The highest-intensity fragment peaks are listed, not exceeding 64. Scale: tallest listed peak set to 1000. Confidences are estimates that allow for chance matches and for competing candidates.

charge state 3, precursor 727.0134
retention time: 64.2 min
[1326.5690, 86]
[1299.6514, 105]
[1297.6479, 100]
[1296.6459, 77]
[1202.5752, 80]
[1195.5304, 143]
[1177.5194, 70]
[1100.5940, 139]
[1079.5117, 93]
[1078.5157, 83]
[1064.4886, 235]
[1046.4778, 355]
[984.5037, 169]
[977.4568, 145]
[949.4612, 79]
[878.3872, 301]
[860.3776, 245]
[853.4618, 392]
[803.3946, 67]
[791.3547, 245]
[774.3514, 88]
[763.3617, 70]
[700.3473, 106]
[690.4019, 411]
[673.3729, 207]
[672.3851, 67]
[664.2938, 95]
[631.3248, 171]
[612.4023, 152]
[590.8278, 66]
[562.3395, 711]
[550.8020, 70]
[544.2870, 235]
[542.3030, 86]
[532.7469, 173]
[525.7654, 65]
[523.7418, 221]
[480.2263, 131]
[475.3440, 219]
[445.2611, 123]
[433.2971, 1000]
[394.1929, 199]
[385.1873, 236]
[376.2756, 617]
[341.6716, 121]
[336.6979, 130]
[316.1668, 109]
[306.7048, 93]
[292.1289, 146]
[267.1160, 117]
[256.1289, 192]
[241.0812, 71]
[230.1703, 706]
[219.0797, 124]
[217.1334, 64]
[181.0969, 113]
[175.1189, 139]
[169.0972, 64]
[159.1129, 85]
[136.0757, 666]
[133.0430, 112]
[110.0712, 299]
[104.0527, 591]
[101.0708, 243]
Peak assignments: y1 +K[+229.1629] at 376.2756 | y2 +G at 433.2971 | y3 +E at 562.3395 | y4 +Q at 690.4019 | y5 +Y at 853.4618 | y6 +M at 984.5037 | y8 +SM at 1202.5752 | b5 at 631.3248 | b6 +C[+57.0215] at 791.3547 | b7 +S at 878.3872 | b8 +V at 977.4568 | b9 +S at 1064.4886 | b10 +M at 1195.5304 | b11 +M at 1326.5690 | y4-18 at 672.3851 | y4-17 at 673.3729 | y4-18^2+ at 336.6979 | b7-18 at 860.3776 | b9-18 at 1046.4778 | b10-18 at 1177.5194 | a6 at 763.3617 | a8 at 949.4612 | SM internal at 219.0797 | YQ internal at 292.1289 | immonium Q at 101.0708 | immonium M at 104.0527 | immonium C(cam) at 133.0430 | immonium Y at 136.0757 | intact tag at 230.1703
Suggested sequence: [+229.1629]-AGGESC[+57.0215]SVSMMYQEGK[+229.1629]
P(correct): 99%
Precursor mass error: +1.0 ppm | Matched intensity: 66% | Cleavages seen: 11 of 15 | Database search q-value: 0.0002 | Stretches of unproven order: A1-S5

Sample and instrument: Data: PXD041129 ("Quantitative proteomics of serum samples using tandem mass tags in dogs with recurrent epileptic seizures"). The biological source of the sample is Canis lupus. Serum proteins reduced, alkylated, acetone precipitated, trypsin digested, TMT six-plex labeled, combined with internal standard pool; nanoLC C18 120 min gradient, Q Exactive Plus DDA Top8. Enzymatic digestion was performed using trypsin.